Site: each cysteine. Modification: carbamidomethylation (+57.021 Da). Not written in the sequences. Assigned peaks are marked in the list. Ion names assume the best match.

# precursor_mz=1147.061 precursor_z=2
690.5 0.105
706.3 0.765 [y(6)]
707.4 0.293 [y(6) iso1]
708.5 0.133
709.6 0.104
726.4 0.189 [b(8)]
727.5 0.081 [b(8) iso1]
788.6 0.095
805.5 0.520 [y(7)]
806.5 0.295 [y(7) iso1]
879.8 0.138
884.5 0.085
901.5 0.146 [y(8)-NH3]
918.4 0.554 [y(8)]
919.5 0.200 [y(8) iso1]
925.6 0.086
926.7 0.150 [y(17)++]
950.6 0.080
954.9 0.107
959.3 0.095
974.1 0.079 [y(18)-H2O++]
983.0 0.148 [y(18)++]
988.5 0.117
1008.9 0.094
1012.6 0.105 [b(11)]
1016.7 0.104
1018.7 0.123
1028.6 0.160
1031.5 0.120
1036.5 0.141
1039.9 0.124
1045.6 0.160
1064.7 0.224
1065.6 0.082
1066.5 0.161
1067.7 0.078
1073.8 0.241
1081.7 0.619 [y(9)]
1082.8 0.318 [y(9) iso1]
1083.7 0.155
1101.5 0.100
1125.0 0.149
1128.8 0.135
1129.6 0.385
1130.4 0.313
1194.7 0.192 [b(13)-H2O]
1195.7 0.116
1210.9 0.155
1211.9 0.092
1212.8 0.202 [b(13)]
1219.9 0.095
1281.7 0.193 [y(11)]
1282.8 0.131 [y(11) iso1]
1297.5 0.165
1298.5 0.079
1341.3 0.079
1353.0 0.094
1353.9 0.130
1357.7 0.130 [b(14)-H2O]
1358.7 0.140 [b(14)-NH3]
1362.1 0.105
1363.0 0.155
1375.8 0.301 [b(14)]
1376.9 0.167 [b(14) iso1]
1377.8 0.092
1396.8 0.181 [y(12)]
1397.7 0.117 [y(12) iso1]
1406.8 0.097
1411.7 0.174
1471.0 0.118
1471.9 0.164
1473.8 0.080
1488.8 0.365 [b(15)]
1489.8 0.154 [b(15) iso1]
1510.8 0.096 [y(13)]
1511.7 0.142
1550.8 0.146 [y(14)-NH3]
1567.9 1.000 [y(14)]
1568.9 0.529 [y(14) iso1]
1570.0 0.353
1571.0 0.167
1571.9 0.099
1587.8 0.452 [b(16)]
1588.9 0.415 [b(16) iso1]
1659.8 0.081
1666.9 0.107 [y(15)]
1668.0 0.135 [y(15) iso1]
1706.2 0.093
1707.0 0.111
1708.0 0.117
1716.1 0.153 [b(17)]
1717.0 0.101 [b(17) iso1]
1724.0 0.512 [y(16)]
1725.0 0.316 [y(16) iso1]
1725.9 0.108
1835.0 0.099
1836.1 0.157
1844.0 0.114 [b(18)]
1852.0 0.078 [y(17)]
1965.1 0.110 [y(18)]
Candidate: GSALLQGVGNDAEYIVKQMNGE 99%
Monoisotopic mass: 2292.1056 Da
Matched intensity: 59%
Backbone bonds with an ion: 14 of 21
Protein: Uncharacterized oxidoreductase CzcO (czcO, O07085)
Measured neutral mass: 2292.107 Da
Order not shown by the fragments: G1-L4, A12-E13, M19-E22

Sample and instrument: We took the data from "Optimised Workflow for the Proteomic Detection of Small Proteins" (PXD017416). Species sampled: Bacillus subtilis subsp. subtilis str. 168. Conditions of this sample: strain: 168 trp+; material: cells (intracellular proteins); extract: Arg-C digest; method: LTQ Orbitrap Elite, CID. Fragmentation used: CID. Expect fragment mass errors of up to 0.5 m/z.